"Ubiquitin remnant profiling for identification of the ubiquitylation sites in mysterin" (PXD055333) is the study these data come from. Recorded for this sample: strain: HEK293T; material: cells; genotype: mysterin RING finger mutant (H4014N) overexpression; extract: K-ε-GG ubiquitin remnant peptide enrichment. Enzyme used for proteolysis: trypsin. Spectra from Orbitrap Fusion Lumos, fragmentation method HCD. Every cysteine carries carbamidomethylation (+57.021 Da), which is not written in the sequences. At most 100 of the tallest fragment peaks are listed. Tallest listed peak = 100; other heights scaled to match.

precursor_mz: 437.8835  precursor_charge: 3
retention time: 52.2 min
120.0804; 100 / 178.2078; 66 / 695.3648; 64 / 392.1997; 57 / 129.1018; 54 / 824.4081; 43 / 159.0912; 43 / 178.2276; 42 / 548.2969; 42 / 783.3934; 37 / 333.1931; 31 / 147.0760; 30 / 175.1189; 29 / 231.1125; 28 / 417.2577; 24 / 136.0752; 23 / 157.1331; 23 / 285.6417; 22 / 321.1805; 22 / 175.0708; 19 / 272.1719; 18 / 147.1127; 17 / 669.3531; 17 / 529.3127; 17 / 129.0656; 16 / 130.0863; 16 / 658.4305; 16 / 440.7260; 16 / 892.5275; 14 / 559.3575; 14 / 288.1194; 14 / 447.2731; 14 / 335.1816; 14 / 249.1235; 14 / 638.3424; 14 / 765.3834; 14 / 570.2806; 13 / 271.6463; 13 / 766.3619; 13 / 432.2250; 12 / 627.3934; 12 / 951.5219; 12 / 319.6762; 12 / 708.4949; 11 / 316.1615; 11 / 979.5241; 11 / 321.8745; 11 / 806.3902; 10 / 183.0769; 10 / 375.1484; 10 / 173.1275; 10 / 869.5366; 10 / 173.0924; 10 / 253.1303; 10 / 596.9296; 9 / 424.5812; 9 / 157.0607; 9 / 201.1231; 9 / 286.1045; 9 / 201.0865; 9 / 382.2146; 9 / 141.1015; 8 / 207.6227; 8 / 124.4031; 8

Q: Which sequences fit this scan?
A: SSEALEFMK(+114.04)R (high, 99%)

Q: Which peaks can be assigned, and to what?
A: {"175.1189": "y_1", "417.2577": "y_2", "548.2969": "y_3", "695.3648": "y_4", "824.4081": "y_5", "175.0708": "b_2", "375.1484": "b_4", "806.3902": "y_5-H2O", "157.0607": "b_2-H2O", "286.1045": "b_3-H2O", "147.0760": "a_2", "288.1194": "internal SEA", "120.0804": "F immonium"}

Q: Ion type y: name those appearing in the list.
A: y1, y2, y3, y4 and y5.

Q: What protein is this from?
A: BSD domain-containing protein 1 (BSDC1, Q9NW68), residues 25 to 34.